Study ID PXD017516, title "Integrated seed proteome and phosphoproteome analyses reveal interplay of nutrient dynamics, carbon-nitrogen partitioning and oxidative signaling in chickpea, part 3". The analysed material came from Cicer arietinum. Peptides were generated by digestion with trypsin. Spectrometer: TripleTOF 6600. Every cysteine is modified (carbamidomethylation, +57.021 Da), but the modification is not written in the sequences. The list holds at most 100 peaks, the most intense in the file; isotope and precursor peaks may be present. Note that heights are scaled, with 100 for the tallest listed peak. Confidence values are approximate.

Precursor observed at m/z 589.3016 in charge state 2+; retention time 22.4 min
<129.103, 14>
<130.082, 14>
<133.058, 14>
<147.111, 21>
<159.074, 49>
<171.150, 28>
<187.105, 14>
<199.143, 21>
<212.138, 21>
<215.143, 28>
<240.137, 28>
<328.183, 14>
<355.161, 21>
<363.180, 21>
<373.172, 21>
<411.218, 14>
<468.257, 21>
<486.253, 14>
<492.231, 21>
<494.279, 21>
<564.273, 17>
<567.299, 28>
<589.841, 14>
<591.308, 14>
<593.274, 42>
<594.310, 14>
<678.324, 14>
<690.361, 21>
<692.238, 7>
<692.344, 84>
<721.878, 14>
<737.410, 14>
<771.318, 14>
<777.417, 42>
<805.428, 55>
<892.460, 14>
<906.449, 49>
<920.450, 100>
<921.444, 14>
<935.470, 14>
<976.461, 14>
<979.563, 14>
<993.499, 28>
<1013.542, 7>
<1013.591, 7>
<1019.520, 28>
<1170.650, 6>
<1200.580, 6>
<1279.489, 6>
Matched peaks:
147.111: y1+ +K
363.180: y3+ +TD
492.231: y4+ +E
593.274: y5+ +T
692.344: y6+ +V
805.428: y7+ +L
920.450: y8+ +D
1019.520: y9+ +V
159.074: b2+ +GT
373.172: b4+ +VD
486.253: b5+ +L
240.137: b3-H2O+
355.161: b4-H2O+
567.299: b6-H2O+
328.183: internal-VDL
Best hit: GTVDLVTETDK
Estimated probability: 0.99
Could also be: none
Formula: C49H84N12O21 | Calculated mass: 1176.5874 Da | Explained intensity: 49% | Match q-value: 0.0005 | Taxon: Cicer arietinum | Neutral mass: 1176.589 Da | Stretches of unproven order: G1-T2, T9-D10